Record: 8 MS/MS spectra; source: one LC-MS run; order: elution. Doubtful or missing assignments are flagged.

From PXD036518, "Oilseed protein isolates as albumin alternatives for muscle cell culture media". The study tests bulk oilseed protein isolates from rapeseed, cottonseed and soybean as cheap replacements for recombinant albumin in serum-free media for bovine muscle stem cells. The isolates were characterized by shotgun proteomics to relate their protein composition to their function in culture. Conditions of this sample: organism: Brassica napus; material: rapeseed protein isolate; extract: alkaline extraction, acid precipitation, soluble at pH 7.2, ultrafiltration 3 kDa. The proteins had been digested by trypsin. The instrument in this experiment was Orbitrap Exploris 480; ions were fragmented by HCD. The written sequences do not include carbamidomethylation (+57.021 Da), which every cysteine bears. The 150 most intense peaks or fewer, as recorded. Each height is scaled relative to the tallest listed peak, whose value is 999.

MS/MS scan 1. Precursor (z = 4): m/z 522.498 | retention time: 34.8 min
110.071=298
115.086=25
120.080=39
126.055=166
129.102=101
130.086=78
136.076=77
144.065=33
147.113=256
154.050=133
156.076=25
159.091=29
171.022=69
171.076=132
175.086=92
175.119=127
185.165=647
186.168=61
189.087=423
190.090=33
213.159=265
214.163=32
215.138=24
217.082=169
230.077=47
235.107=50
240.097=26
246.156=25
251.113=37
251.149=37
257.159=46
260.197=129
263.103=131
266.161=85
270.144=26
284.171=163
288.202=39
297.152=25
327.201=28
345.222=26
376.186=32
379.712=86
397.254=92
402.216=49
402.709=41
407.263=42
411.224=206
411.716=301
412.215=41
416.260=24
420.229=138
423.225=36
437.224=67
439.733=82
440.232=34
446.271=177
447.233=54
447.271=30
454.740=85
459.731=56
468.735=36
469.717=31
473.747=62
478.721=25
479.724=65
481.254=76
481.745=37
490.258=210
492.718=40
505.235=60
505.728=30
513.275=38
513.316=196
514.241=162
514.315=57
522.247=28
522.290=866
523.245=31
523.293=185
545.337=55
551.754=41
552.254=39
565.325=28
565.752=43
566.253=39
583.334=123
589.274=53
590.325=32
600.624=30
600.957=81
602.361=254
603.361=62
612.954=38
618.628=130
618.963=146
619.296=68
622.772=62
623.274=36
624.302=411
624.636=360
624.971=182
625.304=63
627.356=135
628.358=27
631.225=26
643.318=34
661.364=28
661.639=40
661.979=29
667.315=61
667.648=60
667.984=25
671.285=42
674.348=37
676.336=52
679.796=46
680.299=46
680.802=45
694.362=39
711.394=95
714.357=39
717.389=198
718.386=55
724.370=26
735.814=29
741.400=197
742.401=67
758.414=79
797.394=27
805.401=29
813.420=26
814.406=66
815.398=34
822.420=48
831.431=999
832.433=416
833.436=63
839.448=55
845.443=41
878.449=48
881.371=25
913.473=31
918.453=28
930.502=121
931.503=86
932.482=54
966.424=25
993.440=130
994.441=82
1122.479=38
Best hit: SEAGRVEYW[Oxidation]DHNNPQIR [uncertain]
Labelled peaks: 110.071 Imm-H | 136.076 Imm-Y | 159.091 Imm-W | 175.119 y1 | 189.087 a2 | 190.090 a2+i | 217.082 b2 | 257.159 y4^2 | 288.202 y2 | 416.260 y3 | 439.733 y7^2 | 440.232 y7^2+i | 513.316 y4 | 514.315 y4+i | 589.274 y9-H2O^2 | 600.624 y14^3 | 624.302 y15^3 | 624.636 y15^3+i | 624.971 y15^3+2i | 625.304 y15^3+3i | 627.356 y5 | 628.358 y5+i | 667.315 y16^3 | 667.648 y16^3+i | 667.984 y16^3+2i | 724.370 y6-NH3 | 741.400 y6 | 742.401 y6+i

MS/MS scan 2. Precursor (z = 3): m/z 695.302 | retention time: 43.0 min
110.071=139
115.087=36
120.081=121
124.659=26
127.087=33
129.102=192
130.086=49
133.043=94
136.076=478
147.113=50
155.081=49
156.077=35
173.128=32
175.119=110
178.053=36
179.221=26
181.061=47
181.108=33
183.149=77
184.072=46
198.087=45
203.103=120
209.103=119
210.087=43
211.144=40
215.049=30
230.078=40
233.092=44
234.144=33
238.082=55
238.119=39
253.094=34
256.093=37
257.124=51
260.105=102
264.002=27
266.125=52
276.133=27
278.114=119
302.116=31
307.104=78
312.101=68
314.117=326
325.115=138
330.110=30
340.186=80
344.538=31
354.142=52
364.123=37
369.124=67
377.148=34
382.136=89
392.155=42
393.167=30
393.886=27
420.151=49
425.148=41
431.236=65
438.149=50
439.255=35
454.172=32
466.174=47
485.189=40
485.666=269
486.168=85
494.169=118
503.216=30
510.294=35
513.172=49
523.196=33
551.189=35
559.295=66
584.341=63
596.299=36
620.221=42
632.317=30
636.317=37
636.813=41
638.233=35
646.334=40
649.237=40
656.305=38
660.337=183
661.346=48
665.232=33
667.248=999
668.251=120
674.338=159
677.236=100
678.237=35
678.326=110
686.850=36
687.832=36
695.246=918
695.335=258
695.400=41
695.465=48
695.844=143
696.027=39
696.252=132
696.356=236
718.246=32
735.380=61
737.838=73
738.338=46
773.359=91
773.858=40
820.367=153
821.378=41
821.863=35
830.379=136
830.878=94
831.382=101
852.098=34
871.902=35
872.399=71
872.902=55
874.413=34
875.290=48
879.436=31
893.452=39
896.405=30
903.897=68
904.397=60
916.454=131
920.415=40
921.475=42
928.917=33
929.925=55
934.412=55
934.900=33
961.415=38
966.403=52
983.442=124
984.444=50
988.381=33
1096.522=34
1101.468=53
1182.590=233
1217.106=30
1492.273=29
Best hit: YNM[Oxidation]NANEILYCTQGQAR + a sodium ion in place of a proton (+21.982 Da) (site open) [probable]
Labelled peaks: 133.043 Imm-C(cam) | 136.076 Imm-Y | 175.119 y1 | 257.124 internal GQA | 260.105 b2-H2O | 278.114 b2 | 425.148 b3 | 431.236 y4 | 559.295 y5 | 596.299 y10-H2O^2 | 660.337 y6 | 661.346 y6+i | 737.838 y12^2 | 738.338 y12^2+i | 773.359 y13^2 | 773.858 y13^2+i | 820.367 y7 | 821.378 y7+i | 821.863 y14-NH3^2 | 830.379 y14^2 | 830.878 y14^2+i | 831.382 y14^2+2i | 871.902 y15-CH4SO^2 | 872.399 y15-CH4SO^2+i | 872.902 y15-CH4SO^2+2i | 875.290 b7 | 903.897 y15^2 | 904.397 y15^2+i | 966.403 y8-NH3 | 983.442 y8 | 984.444 y8+i | 988.381 b8 | 1096.522 y9 | 1101.468 b9

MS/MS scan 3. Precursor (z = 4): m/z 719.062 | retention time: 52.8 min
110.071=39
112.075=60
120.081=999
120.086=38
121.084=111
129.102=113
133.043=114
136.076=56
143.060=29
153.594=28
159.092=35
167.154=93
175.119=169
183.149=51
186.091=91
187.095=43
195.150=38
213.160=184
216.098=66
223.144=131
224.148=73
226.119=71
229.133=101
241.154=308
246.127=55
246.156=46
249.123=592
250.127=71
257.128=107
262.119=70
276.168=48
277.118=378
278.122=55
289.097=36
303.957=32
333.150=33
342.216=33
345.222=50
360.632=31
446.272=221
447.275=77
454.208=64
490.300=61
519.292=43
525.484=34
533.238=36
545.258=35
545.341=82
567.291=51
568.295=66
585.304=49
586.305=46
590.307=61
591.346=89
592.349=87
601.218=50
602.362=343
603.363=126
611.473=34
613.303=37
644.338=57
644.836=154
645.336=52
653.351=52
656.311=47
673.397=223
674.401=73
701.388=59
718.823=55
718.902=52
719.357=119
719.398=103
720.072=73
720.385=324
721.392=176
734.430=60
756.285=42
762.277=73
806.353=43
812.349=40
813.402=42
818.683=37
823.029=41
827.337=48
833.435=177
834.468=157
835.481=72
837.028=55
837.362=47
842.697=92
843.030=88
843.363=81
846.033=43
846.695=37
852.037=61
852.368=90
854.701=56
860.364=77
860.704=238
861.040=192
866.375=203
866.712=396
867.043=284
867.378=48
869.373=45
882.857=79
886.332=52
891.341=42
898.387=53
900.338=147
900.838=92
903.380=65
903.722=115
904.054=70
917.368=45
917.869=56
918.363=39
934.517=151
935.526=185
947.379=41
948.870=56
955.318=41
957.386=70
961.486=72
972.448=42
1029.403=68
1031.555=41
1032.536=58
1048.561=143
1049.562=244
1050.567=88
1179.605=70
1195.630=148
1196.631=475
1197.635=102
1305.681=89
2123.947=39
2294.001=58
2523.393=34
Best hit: FEAGQMEVWDHTSNELQCAGVTVAR + a calcium ion in place of two protons (+37.947 Da) (site open) [probable]
Labelled peaks: 110.071 Imm-H | 120.081 Imm-F | 121.084 Imm-F+i | 133.043 Imm-C(cam) | 159.092 Imm-W | 175.119 y1 | 246.156 y2 | 249.123 a2 | 250.127 a2+i | 277.118 b2 | 278.122 b2+i | 289.097 internal CAG | 345.222 y3 | 446.272 y4 | 447.275 y4+i | 533.238 b5 | 545.341 y5 | 602.362 y6 | 603.363 y6+i | 673.397 y7 | 674.401 y7+i | 833.435 y8 | 842.697 y22^3 | 843.030 y22^3+i | 843.363 y22^3+2i | 866.375 y23^3 | 866.712 y23^3+i | 867.043 y23^3+2i | 867.378 y23^3+3i | 898.387 y16^2 | 900.338 b15^2 | 900.838 b15^2+i | 961.486 y9

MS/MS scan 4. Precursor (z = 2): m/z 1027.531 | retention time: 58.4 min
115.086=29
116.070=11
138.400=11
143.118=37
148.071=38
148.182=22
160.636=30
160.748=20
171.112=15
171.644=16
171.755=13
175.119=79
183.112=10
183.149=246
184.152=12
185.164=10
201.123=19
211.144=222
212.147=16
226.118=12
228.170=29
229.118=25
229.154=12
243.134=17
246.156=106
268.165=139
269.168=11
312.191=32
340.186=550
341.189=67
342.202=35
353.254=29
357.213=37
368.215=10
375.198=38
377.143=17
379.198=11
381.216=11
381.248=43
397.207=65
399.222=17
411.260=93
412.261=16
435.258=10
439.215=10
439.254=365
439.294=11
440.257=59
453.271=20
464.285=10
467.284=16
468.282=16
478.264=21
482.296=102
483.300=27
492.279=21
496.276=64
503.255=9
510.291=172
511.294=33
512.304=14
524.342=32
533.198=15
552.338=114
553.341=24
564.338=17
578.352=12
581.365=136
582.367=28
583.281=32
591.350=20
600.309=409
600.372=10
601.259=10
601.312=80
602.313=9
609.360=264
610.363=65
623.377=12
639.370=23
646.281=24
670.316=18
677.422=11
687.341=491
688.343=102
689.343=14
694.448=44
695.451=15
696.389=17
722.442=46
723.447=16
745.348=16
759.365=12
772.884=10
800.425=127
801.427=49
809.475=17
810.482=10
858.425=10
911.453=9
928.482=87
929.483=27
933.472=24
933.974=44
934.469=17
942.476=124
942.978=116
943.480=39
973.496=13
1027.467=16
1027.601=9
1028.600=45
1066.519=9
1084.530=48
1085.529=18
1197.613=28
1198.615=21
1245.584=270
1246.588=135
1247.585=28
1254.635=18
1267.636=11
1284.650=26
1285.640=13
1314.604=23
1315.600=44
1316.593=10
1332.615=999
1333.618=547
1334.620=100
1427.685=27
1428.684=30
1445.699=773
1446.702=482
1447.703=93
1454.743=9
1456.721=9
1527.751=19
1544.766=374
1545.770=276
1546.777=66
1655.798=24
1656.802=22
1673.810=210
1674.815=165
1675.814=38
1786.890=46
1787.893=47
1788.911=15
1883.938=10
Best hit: GLPLEVISN[Ammonia-loss]GYQISPQEAR [favoured]
Labelled peaks: 143.118 a2 | 171.112 b2 | 175.119 y1 | 183.112 internal IS-H2O | 183.149 internal LP-CO | 184.152 internal LP-CO+i | 201.123 internal IS | 211.144 internal LP | 212.147 internal LP+i | 226.118 internal PQ | 229.118 internal EV | 243.134 internal LE | 246.156 y2 | 268.165 b3 | 269.168 b3+i | 340.186 internal PLE | 341.189 internal PLE+i | 342.202 internal LEV | 353.254 a4 | 375.198 y3 | 381.248 b4 | 397.207 internal VISN[Ammonia-loss] | 439.254 internal PLEV | 440.257 internal PLEV+i | 453.271 internal LPLE | 482.296 a5 | 483.300 a5+i | 492.279 b5-H2O | 503.255 y4 | 510.291 b5 | 511.294 b5+i | 552.338 internal PLEVI | 553.341 internal PLEVI+i | 581.365 a6 | 582.367 a6+i | 583.281 y5-NH3 | 591.350 b6-H2O | 600.309 y5 | 601.312 y5+i | 602.313 y5+2i | 609.360 b6 | 610.363 b6+i | 639.370 internal PLEVIS | 670.316 y6-NH3 | 687.341 y6 | 688.343 y6+i | 689.343 y6+2i | 694.448 a7 | 695.451 a7+i | 722.442 b7 | 723.447 b7+i | 772.884 y14^2 | 800.425 y7 | 801.427 y7+i | 809.475 b8 | 810.482 b8+i | 911.453 y8-NH3 | 928.482 y8 | 929.483 y8+i | 933.472 y17-H2O^2 | 933.974 y17-H2O^2+i | 934.469 y17-H2O^2+2i | 942.476 y17^2 | 942.978 y17^2+i | 943.480 y17^2+2i | 1245.584 y11 | 1246.588 y11+i | 1247.585 y11+2i | 1254.635 b12 | 1314.604 y12-H2O | 1315.600 y12-NH3 | 1316.593 y12-NH3+i | 1332.615 y12 | 1333.618 y12+i | 1334.620 y12+2i | 1427.685 y13-H2O | 1428.684 y13-NH3 | 1445.699 y13 | 1446.702 y13+i | 1447.703 y13+2i | 1454.743 b14 | 1527.751 y14-NH3 | 1544.766 y14 | 1545.770 y14+i | 1546.777 y14+2i | 1655.798 y15-H2O | 1656.802 y15-H2O+i | 1673.810 y15 | 1674.815 y15+i | 1675.814 y15+2i | 1786.890 y16 | 1787.893 y16+i | 1788.911 y16+2i | 1883.938 y17

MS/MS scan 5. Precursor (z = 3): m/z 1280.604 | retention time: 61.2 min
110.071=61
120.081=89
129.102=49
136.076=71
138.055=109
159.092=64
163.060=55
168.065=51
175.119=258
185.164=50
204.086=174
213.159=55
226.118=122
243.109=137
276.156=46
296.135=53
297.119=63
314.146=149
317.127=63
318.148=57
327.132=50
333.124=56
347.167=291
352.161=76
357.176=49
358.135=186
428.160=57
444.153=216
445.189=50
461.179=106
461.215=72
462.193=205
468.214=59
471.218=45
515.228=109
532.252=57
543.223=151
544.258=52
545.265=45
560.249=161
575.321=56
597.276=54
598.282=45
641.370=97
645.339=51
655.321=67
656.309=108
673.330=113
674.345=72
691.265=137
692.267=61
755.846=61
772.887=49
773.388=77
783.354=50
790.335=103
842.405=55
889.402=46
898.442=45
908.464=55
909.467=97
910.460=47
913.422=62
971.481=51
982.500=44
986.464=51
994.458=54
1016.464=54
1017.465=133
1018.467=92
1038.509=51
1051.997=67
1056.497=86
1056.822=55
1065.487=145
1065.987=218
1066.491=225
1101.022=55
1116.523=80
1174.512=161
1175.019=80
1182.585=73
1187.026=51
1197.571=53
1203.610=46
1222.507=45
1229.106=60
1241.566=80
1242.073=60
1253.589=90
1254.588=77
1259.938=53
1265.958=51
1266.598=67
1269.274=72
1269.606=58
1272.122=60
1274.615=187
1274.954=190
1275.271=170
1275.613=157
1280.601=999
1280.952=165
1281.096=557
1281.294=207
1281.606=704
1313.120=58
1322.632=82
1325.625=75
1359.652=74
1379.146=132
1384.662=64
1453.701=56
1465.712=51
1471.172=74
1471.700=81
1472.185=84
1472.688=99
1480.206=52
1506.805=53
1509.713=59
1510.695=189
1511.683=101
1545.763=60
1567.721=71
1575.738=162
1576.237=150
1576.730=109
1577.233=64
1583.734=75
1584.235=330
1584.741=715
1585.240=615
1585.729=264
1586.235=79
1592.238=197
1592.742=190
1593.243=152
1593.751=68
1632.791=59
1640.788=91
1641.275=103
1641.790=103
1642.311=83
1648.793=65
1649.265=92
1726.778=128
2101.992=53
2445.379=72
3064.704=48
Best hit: QNAM[Oxidation]VLPQWNANANAVLYVTDGEAHVQVVNDN[Deamidated]GDR [secure]
Labelled peaks: 110.071 Imm-H | 136.076 Imm-Y | 159.092 Imm-W | 175.119 y1 | 185.164 internal VL-CO | 213.159 internal VL | 226.118 internal PQ | 243.109 b2 | 296.135 b3-H2O | 297.119 b3-NH3 | 314.146 b3 | 318.148 internal AM[Oxidation]V | 333.124 internal NAM[Oxidation] | 347.167 y3 | 444.153 b4-NH3 | 461.179 b4 | 462.193 y4 | 532.252 a5 | 543.223 b5-NH3 | 560.249 b5 | 597.276 internal PQWNA | 645.339 a6 | 655.321 b6-H2O | 656.309 b6-NH3 | 673.330 b6 | 691.265 y6 | 692.267 y6+i | 755.846 y14^2 | 790.335 y7 | 889.402 y8 | 898.442 b8 | 913.422 y17^2 | 1017.465 y9 | 1018.467 y9+i | 1101.022 y20^2 | 1116.523 y10 | 1229.106 y23^2 | 1253.589 y11 | 1254.588 y11+i | 1274.615 precursor-H2O^3 | 1274.954 precursor-H2O^3+i | 1280.601 precursor^3 | 1313.120 y25-NH3^2 | 1471.700 y27^2 | 1510.695 y14 | 1575.738 y29-NH3^2 | 1576.237 y29-NH3^2+i | 1576.730 y29-NH3^2+2i | 1577.233 y29-NH3^2+3i | 1584.235 y29^2 | 1584.741 y29^2+i | 1585.240 y29^2+2i | 1585.729 y29^2+3i | 1640.788 y30^2 | 1641.275 y30^2+i | 1641.790 y30^2+2i | 1726.778 y16 | 2101.992 y19

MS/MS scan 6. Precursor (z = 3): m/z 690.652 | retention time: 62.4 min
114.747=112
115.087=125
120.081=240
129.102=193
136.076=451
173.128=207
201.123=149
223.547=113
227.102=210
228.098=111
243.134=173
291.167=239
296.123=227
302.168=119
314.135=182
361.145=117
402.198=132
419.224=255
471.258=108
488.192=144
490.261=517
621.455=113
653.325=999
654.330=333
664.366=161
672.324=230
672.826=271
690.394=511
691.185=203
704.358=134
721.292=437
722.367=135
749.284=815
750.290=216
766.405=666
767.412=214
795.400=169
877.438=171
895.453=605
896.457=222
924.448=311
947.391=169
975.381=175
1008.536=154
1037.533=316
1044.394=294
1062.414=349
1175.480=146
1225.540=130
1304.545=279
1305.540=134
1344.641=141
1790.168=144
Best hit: DGPDGWVPESIEIYAQGSK plus a sodium ion in place of a proton (+21.982 Da), site not determined [probable]
Labelled peaks: 129.102 y1-H2O | 136.076 Imm-Y | 173.128 internal SI-CO | 201.123 internal SI | 227.102 internal PE | 243.134 internal IE | 291.167 y3 | 296.123 internal PES-H2O | 314.135 internal PES | 402.198 y4-NH3 | 419.224 y4 | 490.261 y5 | 653.325 y6 | 654.330 y6+i | 721.292 a7 | 749.284 b7 | 750.290 b7+i | 766.405 y7 | 767.412 y7+i | 795.400 y14-NH3^2 | 877.438 y8-H2O | 895.453 y8 | 896.457 y8+i | 947.391 a9 | 975.381 b9 | 1008.536 y9 | 1044.394 b10-H2O | 1062.414 b10 | 1304.545 b12 | 1305.540 b12+i

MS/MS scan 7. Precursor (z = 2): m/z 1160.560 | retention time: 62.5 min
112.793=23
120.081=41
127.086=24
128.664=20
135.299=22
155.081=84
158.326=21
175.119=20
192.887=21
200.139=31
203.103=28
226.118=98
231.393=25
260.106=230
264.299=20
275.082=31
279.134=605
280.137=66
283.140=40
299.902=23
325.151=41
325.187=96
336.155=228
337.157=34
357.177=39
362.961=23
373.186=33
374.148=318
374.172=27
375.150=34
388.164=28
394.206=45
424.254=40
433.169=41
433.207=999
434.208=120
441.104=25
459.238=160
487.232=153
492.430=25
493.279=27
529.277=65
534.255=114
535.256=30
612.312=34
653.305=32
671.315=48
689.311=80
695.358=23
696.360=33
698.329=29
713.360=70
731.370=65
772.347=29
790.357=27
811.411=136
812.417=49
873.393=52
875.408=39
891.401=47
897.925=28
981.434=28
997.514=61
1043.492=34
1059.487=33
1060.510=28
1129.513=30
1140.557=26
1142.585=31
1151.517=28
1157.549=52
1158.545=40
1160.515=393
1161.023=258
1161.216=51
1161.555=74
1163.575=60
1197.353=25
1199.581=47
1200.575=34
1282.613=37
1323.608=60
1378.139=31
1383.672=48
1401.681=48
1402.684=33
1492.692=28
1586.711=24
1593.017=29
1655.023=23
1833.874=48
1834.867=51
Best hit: VCNIPQVSVCPFQK[Formyl]TTPGPY [probable]
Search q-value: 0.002
Labelled peaks: 120.081 Imm-F | 127.086 internal PG-CO | 155.081 internal PG | 203.103 internal TT | 226.118 internal PQ | 260.106 b2 | 275.082 internal CN | 279.134 y2 | 280.137 y2+i | 325.187 internal NIP | 336.155 y3 | 337.157 y3+i | 357.177 internal TTPG | 373.186 internal PFQ | 374.148 b3 | 375.150 b3+i | 388.164 internal CNI | 433.207 y4 | 434.208 y4+i | 459.238 a4 | 487.232 b4 | 529.277 internal PFQK[Formyl] | 534.255 y5 | 535.256 y5+i | 653.305 y11-H2O^2 | 671.315 internal PQVSVC | 731.370 internal PFQK[Formyl]TT | 811.411 b7 | 812.417 b7+i | 997.514 b9 | 1157.549 b10 | 1158.545 b10+i | 1163.575 y10 | 1323.608 y11 | 1833.874 y16 | 1834.867 y16+i

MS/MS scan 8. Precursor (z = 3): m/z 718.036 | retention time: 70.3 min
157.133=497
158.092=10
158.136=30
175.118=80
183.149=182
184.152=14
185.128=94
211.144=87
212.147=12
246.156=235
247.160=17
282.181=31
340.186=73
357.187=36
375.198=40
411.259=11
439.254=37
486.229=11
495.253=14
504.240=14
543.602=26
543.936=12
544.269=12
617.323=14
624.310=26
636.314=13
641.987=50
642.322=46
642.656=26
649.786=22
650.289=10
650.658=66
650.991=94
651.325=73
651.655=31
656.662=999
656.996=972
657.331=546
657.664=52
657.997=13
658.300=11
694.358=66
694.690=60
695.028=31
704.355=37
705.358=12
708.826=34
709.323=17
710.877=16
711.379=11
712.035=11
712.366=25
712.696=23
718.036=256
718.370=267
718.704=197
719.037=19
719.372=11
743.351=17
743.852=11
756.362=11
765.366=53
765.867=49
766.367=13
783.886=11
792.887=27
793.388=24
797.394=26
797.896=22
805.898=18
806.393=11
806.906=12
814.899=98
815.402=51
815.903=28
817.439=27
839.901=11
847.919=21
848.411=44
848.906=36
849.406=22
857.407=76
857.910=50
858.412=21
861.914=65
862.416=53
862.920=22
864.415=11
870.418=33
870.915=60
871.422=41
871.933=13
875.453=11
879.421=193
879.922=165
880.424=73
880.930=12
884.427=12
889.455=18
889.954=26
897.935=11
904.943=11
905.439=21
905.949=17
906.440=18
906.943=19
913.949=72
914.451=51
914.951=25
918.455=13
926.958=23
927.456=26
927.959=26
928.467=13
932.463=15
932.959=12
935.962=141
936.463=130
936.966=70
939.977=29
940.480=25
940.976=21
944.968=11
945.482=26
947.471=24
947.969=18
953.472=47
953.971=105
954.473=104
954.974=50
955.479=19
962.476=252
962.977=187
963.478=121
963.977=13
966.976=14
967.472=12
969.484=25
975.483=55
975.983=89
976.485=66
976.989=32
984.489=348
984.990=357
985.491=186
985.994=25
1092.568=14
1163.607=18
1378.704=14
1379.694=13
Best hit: not identified